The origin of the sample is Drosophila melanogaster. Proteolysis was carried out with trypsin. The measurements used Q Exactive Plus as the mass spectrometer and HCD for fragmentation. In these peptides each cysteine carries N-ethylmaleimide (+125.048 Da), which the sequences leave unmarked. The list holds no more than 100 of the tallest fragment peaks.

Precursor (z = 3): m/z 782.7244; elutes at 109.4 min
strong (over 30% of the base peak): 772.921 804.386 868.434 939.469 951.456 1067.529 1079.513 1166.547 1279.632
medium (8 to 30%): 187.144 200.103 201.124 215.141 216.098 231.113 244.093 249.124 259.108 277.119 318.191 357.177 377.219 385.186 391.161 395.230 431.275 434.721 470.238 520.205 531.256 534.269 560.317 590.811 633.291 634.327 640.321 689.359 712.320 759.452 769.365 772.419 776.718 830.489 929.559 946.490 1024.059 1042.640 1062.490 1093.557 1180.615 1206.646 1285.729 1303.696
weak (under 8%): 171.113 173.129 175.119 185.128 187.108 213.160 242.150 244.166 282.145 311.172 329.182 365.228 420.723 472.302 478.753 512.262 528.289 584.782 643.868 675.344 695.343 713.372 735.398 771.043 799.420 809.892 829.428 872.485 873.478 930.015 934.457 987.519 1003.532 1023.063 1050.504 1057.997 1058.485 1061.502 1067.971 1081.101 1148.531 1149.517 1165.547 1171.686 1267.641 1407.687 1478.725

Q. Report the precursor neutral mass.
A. A neutral mass of 2345.151 Da follows from (m/z − 1.00728) × 3.

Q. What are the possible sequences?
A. K[+8.0142]EVM[+15.9949]QEVAQLSQFDEELYK[+8.0142]
Certainty: 99%
Lower-ranked matches: none

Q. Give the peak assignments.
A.
- 318.191: y2
- 431.275: y3
- 560.317: y4
- 689.359: y5
- 804.386: y6
- 951.456: y7
- 1079.513: y8
- 1166.547: y9
- 1279.632: y10
- 1407.687: y11
- 1478.725: y12
- 365.228: b3
- 512.262: b4
- 640.321: b5
- 769.365: b6
- 385.186: b6++
- 868.434: b7
- 434.721: b7++
- 939.469: b8
- 470.238: b8++
- 1067.529: b9
- 534.269: b9++
- 1180.615: b10
- 590.811: b10++
- 1267.641: b11
- 634.327: b11++
- 1061.502: y8-H2O
- 1062.490: y8-NH3
- 531.256: y8-H2O++
- 1148.531: y9-H2O
- 1149.517: y9-NH3
- 695.343: y11-H2O++
- 1003.532: b9-CH4SO
- 1050.504: b9-NH3
- 776.718: prec-H2O+++
- 171.113: int VA
- 173.129: int LS-CO
- 200.103: int AQ
- 201.124: int LS
- 216.098: int SQ
- 242.150: int QL
- 311.172: int QLS-H2O
- 329.182: int QLS
- 357.177: int QEV
- 391.161: int QFD
- 520.205: int QFDE

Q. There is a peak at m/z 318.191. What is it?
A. The peak at m/z 318.191 comes from y2, that is, the last 2 residues (YK), charge 1+.